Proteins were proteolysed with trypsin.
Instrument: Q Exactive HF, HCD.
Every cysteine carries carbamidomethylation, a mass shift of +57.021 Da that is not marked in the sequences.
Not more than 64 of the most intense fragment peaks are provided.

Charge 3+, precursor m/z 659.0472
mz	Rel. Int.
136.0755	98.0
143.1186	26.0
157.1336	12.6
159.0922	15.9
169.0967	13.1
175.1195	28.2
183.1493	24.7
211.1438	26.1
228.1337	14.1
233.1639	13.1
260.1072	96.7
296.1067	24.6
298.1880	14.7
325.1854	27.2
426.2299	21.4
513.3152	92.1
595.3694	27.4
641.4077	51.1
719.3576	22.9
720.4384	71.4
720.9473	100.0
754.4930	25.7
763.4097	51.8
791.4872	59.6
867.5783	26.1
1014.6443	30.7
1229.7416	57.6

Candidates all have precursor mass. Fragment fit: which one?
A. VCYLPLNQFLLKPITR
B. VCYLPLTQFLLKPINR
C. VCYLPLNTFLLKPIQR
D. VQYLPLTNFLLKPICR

C
Matched ions (b and y): 4 for A, 4 for B, 9 for C and 2 for D.

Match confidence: near certain, 99%
Matched peaks:
136.08  Imm-Y
260.11  b2
513.32  y4
720.44  y12^2+
1229.74  y10
641.41  y5
1014.64  y8
175.12  y1
325.19  PLN internal
211.14  LP internal
867.58  y7
754.49  y6
183.15  LP-CO internal
228.13  LN internal